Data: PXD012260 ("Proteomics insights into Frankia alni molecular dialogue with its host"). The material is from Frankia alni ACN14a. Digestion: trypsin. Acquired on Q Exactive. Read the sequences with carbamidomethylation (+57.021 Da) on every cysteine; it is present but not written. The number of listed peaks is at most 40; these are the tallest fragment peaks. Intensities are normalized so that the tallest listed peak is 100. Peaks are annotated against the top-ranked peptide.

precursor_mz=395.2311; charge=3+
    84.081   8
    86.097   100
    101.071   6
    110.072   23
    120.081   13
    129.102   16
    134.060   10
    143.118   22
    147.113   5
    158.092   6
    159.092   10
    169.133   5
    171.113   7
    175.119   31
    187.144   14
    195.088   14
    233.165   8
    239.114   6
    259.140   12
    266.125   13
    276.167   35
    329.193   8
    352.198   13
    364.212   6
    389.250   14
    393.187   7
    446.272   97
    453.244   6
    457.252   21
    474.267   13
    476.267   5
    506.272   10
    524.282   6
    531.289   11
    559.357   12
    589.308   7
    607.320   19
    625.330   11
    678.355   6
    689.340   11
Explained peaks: {"y1": 175.119, "y2": 276.167, "y3": 389.250, "y4": 446.272, "y5": 559.357, "b3": 352.198, "b4": 453.244, "b5": 524.282, "b6": 625.330, "y1-17": 158.092, "y2-17": 259.140, "y9-18^2": 476.267, "b5-18": 506.272, "b6-18": 607.320, "a2": 187.144, "int LG-28": 143.118, "int LG": 171.113, "int HT": 239.114, "Imm-L/I": 86.097, "Imm-H": 110.072}
Top candidate: TLHTATLGITR (0.99)
Molecular formula: C51H90N16O16 | Calculated monoisotopic mass: 1182.6721 Da | Error: -0.5 ppm | Explained intensity: 70% | Backbone bonds with an ion: 8 of 10 | From protein: Integral membrane protein (FRAAL3772, Q0RJ97) | Location: 19-29 | Protein's organism: Frankia alni | Order taken from the database: T1-H3